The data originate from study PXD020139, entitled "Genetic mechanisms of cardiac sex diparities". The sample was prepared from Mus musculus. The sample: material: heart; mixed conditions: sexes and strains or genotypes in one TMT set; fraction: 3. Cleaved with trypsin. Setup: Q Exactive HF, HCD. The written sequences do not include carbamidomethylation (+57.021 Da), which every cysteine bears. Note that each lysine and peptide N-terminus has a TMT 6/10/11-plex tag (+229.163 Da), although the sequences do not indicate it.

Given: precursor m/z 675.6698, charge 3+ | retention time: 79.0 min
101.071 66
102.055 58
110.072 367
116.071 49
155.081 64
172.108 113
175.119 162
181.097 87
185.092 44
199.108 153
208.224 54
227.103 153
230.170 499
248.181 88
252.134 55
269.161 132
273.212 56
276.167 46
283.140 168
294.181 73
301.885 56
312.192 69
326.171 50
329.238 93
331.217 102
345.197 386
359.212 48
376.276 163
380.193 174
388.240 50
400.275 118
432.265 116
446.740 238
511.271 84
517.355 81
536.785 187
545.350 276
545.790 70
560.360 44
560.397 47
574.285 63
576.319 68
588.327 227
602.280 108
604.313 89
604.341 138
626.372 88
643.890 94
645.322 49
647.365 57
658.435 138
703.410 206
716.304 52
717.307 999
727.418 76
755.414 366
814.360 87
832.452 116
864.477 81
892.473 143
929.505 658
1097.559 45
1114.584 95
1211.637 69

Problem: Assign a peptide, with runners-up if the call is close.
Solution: DPCDPPGQPEVTNITR - secure

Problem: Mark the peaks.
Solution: b4 717.307, y8 929.505, cleaved tag 230.170, b1 345.197, y6 703.410, internal PPGQ 380.193, internal PGQ 283.140, y1 175.119, y5 604.341, y7 832.452, b3 602.280, y10 1114.584, b5 814.360, y11 1211.637, Q immonium 101.071, a3 574.285, E immonium 102.055, internal PPG 252.134, internal PEV 326.171, y2 276.167, y10-17 1097.559